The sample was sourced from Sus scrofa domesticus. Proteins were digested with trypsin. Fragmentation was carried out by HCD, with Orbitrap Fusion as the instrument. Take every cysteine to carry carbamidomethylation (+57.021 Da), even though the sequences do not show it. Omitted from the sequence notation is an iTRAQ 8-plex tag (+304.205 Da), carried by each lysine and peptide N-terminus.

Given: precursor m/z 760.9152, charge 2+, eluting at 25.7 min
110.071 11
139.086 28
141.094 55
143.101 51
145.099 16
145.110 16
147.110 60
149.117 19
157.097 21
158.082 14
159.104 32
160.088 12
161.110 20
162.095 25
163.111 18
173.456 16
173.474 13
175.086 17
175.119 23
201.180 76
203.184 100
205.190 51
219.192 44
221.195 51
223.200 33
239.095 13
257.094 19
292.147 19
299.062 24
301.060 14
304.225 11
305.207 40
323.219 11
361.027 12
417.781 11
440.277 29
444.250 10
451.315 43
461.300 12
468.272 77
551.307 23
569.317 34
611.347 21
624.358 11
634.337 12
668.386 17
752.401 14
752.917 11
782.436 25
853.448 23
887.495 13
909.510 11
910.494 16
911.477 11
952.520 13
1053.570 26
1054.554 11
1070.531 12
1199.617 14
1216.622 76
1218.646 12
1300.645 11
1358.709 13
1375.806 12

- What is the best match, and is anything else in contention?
  1. YTVNQCK [99%]

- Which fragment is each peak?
  451.315: y1+
611.347: y2+
853.448: y4+
952.520: y5+
1053.570: y6+
468.272: b1+
569.317: b2+
668.386: b3+
782.436: b4+
910.494: b5+
1070.531: b6+
551.307: b2-H2O+
440.277: a1+
752.401: parent-NH3++

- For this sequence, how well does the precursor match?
  -7.9 ppm, based on a calculated m/z of 760.9212.

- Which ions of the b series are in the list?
  b1, b2, b3, b4, b5 and b6.

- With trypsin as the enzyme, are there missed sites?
  There are none.

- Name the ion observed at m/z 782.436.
  m/z 782.436 is b4+: the first 4 residues (YTVN), charge 1+.